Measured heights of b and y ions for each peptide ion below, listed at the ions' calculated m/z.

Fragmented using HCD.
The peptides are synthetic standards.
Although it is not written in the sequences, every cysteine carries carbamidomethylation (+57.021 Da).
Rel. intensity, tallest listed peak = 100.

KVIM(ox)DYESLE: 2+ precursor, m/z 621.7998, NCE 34
148.060	100	y1
228.171	3	b2
261.145	29	y2
302.162	2	b5++
341.255	10	b3
348.177	3	y3
448.215	1	b7++
488.290	7	b4
491.731	2	b8++
603.317	21	b5
766.380	13	b6
895.423	15	b7
982.455	25	b8
1095.539	4	b9

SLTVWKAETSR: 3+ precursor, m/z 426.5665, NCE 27
175.119	5	y1
201.123	38	b2
262.151	2	y2
302.171	5	b3
346.190	11	y6++
363.199	11	y3
439.230	69	y7++
488.764	22	y8++
492.241	12	y4
539.288	100	y9++
563.278	58	y5
587.319	2	b5
691.373	32	y6
877.453	29	y7

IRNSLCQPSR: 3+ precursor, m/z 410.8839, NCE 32
175.119	28	y1
180.106	10	y3++
236.137	7	b4++
262.151	12	y2
270.192	3	b2
292.679	2	b5++
359.204	100	y3
384.235	8	b3
471.267	53	b4
487.262	23	y4
559.280	3	y9++
584.352	45	b5
647.293	30	y5
744.382	9	b6
872.441	2	b7

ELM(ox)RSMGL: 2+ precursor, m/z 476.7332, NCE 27
132.102	67	y1
189.123	100	y2
243.134	14	b2
320.164	4	y3
412.212	9	y7++
563.297	31	y5
633.302	6	b5
710.332	53	y6
764.343	20	b6
821.364	17	b7
823.416	5	y7

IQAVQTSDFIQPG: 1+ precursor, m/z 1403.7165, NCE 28
242.150	13	b2
313.187	24	b3
412.255	22	b4
540.314	24	b5
641.362	22	b6
728.394	14	b7
843.421	53	b8
990.489	100	b9
1103.573	97	b10
1231.632	82	b11

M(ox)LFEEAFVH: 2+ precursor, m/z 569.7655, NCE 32
156.077	100	y1
237.129	8	y4++
255.145	43	y2
261.127	38	b2
402.214	24	y3
408.195	25	b3
473.251	22	y4
602.293	22	y5
731.336	27	y6
878.404	58	y7
991.488	11	y8

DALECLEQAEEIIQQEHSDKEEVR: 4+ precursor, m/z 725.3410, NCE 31
175.119	12	y1
187.071	78	b2
274.187	29	y2
300.155	41	b3
330.687	1	y5++
403.230	9	y3
429.198	14	b4
431.717	2	y7++
462.220	2	y11+++
499.915	5	y12+++
500.246	16	y8++
532.273	6	y4
537.609	3	y13+++
564.768	9	y9++
589.229	10	b5
623.638	1	y15+++
628.797	18	y10++
647.317	3	y16+++
660.367	23	y5
690.003	2	y17+++
692.826	42	y11++
702.313	10	b6
733.017	2	y18+++
749.368	100	y12++
770.712	3	y19+++
775.394	8	y6
805.910	59	y13++
824.055	11	y20+++
831.355	9	b7
862.427	28	y7
867.070	2	y21+++
870.432	63	y14++
934.953	69	y15++
959.414	4	b8
970.471	88	y16++
999.485	22	y8
1030.451	6	b9
1034.501	34	y17++
1099.022	49	y18++
1128.528	12	y9
1155.564	17	y19++
1159.494	2	b10
1235.579	6	y20++
1256.587	9	y10
1288.536	2	b11
1384.645	10	y11
1497.729	6	y12

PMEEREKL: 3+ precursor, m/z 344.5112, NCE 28
132.102	39	y1
229.101	16	b2
260.197	11	y2
322.147	5	b5++
337.695	13	y5++
358.143	5	b3
386.668	13	b6++
402.217	14	y6++
450.716	11	b7++
467.737	70	y7++
545.341	15	y4
674.383	57	y5
803.426	100	y6